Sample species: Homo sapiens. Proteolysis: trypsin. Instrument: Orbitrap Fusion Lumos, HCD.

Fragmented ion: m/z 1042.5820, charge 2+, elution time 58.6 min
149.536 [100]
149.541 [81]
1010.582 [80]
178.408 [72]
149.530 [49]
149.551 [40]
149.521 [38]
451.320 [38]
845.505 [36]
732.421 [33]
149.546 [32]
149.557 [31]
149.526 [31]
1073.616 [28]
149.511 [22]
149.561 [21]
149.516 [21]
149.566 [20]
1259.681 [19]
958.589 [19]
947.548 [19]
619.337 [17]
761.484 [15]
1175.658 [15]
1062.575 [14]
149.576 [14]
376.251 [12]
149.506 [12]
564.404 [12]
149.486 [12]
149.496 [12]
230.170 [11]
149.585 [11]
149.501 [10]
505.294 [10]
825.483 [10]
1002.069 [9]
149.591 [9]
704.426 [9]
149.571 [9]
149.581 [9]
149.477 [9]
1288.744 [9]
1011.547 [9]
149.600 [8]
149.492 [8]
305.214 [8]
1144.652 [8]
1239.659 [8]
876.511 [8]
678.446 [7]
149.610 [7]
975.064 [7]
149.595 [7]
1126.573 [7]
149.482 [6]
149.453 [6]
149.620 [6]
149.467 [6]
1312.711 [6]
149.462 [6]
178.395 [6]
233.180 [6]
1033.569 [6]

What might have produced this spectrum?
[+304.2071]-AENLLLDADM[+15.9949]NIK[+304.2071] - confident

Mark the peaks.
whole tag (305.214), b1+ (376.251), y1+ (451.320), b2+ (505.294), y2+ (564.404), b3+ (619.337), y3+ (678.446), a4+ (704.426), b4+ (732.421), y4-CH4SO+ (761.484), y4+ (825.483), b5+ (845.505), y5-CH4SO+ (876.511), y6-CH4SO+ (947.548), b6+ (958.589), precursor-CH4SO++ (1010.582), y6+ (1011.547), precursor-H2O++ (1033.569), y7-CH4SO+ (1062.575), b7+ (1073.616), y7+ (1126.573), b8+ (1144.652), y8-CH4SO+ (1175.658), y8+ (1239.659), b9+ (1259.681), y9-CH4SO+ (1288.744)

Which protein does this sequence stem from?
Serine/threonine-protein kinase MARK2 (MARK2, Q7KZI7), residues 178 to 190; number of other genes with the same peptide: 1.

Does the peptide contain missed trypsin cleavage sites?
No missed sites.

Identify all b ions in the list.
b1, b2, b3, b4, b5, b6, b7, b8 and b9.

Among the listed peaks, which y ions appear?
y1, y2, y3, y4, y6, y7 and y8.